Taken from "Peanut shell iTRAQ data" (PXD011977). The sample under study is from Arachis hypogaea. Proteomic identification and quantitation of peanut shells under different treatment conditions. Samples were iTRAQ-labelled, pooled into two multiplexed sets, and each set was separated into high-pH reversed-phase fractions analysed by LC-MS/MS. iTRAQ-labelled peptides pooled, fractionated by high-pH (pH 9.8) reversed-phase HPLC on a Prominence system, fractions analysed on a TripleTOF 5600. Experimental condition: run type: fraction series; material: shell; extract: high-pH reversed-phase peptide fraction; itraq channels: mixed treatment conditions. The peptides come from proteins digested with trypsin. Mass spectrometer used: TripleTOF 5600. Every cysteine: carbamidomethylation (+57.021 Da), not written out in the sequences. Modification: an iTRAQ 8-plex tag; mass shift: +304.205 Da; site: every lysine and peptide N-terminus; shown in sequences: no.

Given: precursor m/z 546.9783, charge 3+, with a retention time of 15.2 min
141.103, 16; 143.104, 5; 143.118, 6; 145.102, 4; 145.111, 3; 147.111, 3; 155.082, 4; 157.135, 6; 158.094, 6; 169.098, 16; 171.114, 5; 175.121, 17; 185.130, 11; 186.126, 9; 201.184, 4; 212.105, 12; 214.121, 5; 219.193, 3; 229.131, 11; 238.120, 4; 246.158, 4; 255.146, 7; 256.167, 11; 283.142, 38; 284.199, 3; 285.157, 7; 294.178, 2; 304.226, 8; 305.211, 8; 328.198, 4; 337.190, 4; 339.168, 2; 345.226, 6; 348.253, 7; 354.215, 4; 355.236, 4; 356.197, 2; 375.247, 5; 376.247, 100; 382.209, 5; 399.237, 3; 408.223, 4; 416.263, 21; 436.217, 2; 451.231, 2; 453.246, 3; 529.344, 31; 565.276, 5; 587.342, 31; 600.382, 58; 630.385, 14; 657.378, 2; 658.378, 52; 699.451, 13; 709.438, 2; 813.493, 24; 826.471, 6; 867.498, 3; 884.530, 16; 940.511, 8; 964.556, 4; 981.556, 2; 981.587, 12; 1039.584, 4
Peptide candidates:
1. APGGAPANVAIAVAR (firm)
Modified residues: only the fixed ones; Elemental formula: C65[13C]7H123N22[15N]O20; Theoretical neutral mass: 1637.9520 Da; Bonds covered: 12 of 14; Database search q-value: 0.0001; Measured neutral mass: 1637.913 Da; Stretches of unproven order: P2-G4
Fragment ions:
141.103, 16 <internal-AP-CO>; 143.104, 5 <?>; 143.118, 6 <internal-VA-CO>; 145.102, 4 <?>; 145.111, 3 <?>; 147.111, 3 <?>; 155.082, 4 <internal-PG>; 157.135, 6 <internal-AI-CO>; 158.094, 6 <y1-NH3>; 169.098, 16 <internal-AP>; 171.114, 5 <internal-VA>; 175.121, 17 <y1>; 185.130, 11 <internal-AI>; 186.126, 9 <?>; 201.184, 4 <?>; 212.105, 12 <internal-PGG>; 214.121, 5 <?>; 219.193, 3 <?>; 229.131, 11 <y2-NH3>; 238.120, 4 <?>; 246.158, 4 <y2>; 255.146, 7 <?>; 256.167, 11 <internal-AIA>; 283.142, 38 <internal-PAN>; 284.199, 3 <internal-VAI>; 285.157, 7 <internal-ANV>; 294.178, 2 <?>; 304.226, 8 <?>; 305.211, 8 <whole tag>; 328.198, 4 <y3-NH3>; 337.190, 4 <?>; 339.168, 2 <?>; 345.226, 6 <y3>; 348.253, 7 <a1>; 354.215, 4 <?>; 355.236, 4 <internal-VAIA>; 356.197, 2 <?>; 375.247, 5 <?>; 376.247, 100 <b1>; 382.209, 5 <internal-PANV>; 399.237, 3 <y4-NH3>; 408.223, 4 <?>; 416.263, 21 <y4>; 436.217, 2 <?>; 451.231, 2 <internal-PGGAPA>; 453.246, 3 <internal-PANVA>; 529.344, 31 <y5>; 565.276, 5 <?>; 587.342, 31 <b4>; 600.382, 58 <y6>; 630.385, 14 <a5>; 657.378, 2 <?>; 658.378, 52 <b5>; 699.451, 13 <y7>; 709.438, 2 <?>; 813.493, 24 <y8>; 826.471, 6 <b7>; 867.498, 3 <y9-NH3>; 884.530, 16 <y9>; 940.511, 8 <b8>; 964.556, 4 <y10-NH3>; 981.556, 2 <?>; 981.587, 12 <y10>; 1039.584, 4 <b9>